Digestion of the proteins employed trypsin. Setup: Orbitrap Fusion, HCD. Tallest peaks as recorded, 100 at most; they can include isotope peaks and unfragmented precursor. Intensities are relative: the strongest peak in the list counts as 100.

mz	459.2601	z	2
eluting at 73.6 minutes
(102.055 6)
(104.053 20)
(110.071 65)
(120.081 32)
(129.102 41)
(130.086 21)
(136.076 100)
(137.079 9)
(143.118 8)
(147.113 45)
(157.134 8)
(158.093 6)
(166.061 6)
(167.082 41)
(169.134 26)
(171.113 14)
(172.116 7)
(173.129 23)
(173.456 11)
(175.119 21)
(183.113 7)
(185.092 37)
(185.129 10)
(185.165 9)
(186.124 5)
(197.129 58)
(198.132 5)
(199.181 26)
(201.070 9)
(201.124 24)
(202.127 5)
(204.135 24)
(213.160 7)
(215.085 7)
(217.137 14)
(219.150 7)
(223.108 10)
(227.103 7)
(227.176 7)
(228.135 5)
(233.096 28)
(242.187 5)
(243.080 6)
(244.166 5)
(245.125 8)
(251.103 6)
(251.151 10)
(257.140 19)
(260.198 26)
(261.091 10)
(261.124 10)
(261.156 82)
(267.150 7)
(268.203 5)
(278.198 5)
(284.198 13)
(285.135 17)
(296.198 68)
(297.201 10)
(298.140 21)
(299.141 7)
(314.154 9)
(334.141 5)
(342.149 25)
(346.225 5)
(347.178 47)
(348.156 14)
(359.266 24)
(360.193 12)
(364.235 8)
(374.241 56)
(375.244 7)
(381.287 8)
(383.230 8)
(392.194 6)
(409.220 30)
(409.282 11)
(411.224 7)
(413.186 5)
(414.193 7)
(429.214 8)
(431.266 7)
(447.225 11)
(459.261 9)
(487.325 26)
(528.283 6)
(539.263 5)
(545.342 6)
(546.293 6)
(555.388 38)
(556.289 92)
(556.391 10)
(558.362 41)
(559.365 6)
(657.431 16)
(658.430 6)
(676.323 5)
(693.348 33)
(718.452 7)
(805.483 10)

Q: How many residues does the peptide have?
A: 9 residues long.

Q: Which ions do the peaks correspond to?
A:
147.11	y_1 +K
204.14	y_2 +G
261.16	y_3 +G
374.24	y_4 +L
487.33	y_5 +L
244.17	y_5²⁺
558.36	y_6 +A
657.43	y_7 +V
261.09	b_2 +EM
129.10	y_1-H2O
130.09	y_1-NH3
186.12	y_2-H2O
243.08	b_2-H2O
342.15	b_3-H2O
413.19	b_4-H2O
102.06	a_1
233.10	a_2
459.26	precursor²⁺
228.14	int LGG
284.20	int VAL
104.05	M immonium
375.24	y_4 M+1
559.37	y_6 M+1
658.43	y_7 M+1

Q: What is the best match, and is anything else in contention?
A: EMVALLGGK
Posterior probability: 99%
Next best: -

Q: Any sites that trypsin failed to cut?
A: No site was missed.